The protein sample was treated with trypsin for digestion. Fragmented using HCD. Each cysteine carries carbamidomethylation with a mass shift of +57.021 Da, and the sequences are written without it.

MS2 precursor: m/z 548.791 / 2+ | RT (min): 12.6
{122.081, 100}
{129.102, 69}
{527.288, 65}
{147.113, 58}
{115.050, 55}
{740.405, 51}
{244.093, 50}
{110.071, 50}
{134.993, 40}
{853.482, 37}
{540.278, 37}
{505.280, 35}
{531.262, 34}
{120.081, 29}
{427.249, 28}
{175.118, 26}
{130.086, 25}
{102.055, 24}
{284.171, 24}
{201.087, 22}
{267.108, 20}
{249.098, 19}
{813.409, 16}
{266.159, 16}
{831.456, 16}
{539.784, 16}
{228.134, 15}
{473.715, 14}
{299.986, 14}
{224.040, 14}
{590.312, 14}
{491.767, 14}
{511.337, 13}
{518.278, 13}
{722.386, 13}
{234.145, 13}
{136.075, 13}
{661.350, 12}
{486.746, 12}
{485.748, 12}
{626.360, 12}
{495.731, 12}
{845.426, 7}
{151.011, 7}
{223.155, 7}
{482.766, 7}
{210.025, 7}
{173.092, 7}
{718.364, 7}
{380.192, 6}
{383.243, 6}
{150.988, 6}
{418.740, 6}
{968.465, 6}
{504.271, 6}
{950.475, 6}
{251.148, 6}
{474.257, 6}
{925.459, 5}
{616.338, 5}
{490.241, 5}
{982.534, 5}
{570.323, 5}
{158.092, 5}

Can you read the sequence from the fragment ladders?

Precursor m/z = 548.791, charge = 2+, neutral mass = 1095.567 Da.

Series: y; read from: C-terminus; start: water plus a proton (19.018):
y1 147.113: +128.095 = K
y2 284.171: +137.058 = H
y3 383.243: +99.072 = V
y4 511.337: +128.094 = K
y5 626.360: +115.023 = D
y6 740.405: +114.045 = N
y7 853.482: +113.077 = L/I
y8 982.534: +129.052 = E
Step from the final y ion to the whole peptide (MH+): 114.04 = maybe N, or G + G

The b-ion series, read from the N-terminus, with a start of 1.007 (one proton):
b 115.050: +114.043 = maybe N, or G + G
b 244.093: +129.043 = E
b 813.409: +569.316 = an unread stretch
b 950.475: +137.066 = H
From the end of the b ladder to the whole peptide (MH+, less water): 128.09 = K

Reading, N- to C-terminus: {114.043}ELNDKVHK (unresolved stretches are given as masses). L stands for leucine or isoleucine, which have the same mass.

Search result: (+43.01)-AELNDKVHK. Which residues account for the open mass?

Gap 114.043 -> (+43.01)-A (114.043)
Whole peptide: calculated 1095.567 Da, measured 1095.567.

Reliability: very high, 99%
Fragment annotation:
147.113	y1
284.171	y2
383.243	y3
511.337	y4
626.360	y5
740.405	y6
853.482	y7
427.249	y7^2+
982.534	y8
491.767	y8^2+
115.050	b1
244.093	b2
813.409	b7
950.475	b8
129.102	y1-H2O
130.086	y1-NH3
266.159	y2-H2O
722.386	y6-H2O
418.740	y7-NH3^2+
482.766	y8-H2O^2+
539.784	precursor-H2O^2+
540.278	precursor-NH3^2+
228.134	int(LN)
102.055	immonium E
110.071	immonium H